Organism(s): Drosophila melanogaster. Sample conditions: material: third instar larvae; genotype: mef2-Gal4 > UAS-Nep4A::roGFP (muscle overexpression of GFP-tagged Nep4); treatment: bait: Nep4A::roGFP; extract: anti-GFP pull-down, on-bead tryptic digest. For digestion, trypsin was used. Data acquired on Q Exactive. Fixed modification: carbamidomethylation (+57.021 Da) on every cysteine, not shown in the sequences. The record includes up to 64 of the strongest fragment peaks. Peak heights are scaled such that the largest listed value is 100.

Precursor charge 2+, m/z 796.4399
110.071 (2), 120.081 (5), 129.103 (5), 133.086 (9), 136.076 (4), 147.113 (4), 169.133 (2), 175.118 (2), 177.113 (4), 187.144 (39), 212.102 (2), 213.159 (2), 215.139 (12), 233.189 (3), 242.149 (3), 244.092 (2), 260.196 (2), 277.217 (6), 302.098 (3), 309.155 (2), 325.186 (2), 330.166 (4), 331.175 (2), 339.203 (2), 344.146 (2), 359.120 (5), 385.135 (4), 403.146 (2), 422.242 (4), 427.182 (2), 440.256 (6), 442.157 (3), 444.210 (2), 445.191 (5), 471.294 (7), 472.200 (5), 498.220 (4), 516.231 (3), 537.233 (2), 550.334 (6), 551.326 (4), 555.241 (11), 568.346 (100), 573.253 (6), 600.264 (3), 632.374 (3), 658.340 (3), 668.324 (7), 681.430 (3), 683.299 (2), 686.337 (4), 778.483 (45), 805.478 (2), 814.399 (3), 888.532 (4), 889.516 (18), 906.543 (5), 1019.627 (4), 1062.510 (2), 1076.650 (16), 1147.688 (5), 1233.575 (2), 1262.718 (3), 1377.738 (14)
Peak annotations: 129.103 (y1-H2O+), 147.113 (y1+), 187.144 (a2+), 212.102 (internal-PN), 215.139 (b2+), 242.149 (internal-LQ), 244.092 (internal-DAG), 260.196 (y2+), 302.098 (internal-DDA), 309.155 (internal-PPN), 325.186 (internal-PNL), 330.166 (b3+), 339.203 (internal-LQP), 344.146 (internal-IDD), 359.120 (internal-DDAG), 422.242 (internal-LPPN), 427.182 (b4-H2O+), 445.191 (b4+), 471.294 (y4+), 498.220 (b5-H2O+), 516.231 (b5+), 551.326 (y5-NH3+), 555.241 (b6-H2O+), 568.346 (y5+), 573.253 (b6+), 632.374 (internal-PLPPNL), 658.340 (a7+), 668.324 (b7-H2O+), 681.430 (y6+), 686.337 (b7+), 778.483 (y7+), 814.399 (b8+), 889.516 (y8-NH3+), 906.543 (y8+), 1019.627 (y9+), 1076.650 (y10+), 1147.688 (y11+), 1262.718 (y12+), 1377.738 (y13+)
Rank 1: TIDDAGLQPLPPNLK
Posterior probability: 0.99
Modified residues: none
Elemental formula: C71H118N18O23
Explained intensity: 81%
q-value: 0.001
From protein: Signal recognition particle subunit SRP72 (Srp72, Q5BHY9)
Protein's organism: Drosophila melanogaster
Precursor neutral mass: 1590.865 Da